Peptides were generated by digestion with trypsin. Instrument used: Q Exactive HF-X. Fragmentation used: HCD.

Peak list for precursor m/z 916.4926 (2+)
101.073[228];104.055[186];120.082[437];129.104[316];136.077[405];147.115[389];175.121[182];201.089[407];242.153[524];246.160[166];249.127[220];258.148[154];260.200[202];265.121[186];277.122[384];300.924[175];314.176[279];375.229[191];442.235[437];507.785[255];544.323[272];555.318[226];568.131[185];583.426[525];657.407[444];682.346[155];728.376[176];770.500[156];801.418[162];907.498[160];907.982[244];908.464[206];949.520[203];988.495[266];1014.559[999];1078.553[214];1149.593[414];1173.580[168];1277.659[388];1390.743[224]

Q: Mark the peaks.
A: 147.115 = y1 +K, 375.229 = y3 +VE, 949.520 = y9, 1078.553 = y10 +E, 1149.593 = y11 +A, 1277.659 = y12 +Q, 1390.743 = y13 +I, 201.089 = b2 +AE, 314.176 = b3 +L, 442.235 = b4 +Q, 555.318 = b5 +I, 129.104 = y1-H2O, 258.148 = y2-H2O, 1014.559 = y10-CH4SO, 907.982 = prec-NH3 2+, 101.073 = imm(Q), 104.055 = imm(M)

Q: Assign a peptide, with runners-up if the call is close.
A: AELQIQAEAM(+15.99)TAALVEK
Estimated confidence: 99%

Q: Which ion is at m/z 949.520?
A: m/z 949.520 is labelled y9, which refers to the last 9 residues (AMTAALVEK), charge 1+.

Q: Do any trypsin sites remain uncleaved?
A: Missed cleavages: none.

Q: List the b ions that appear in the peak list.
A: b2, b3, b4 and b5.

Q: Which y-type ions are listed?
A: y1, y3, y9, y10, y11, y12 and y13.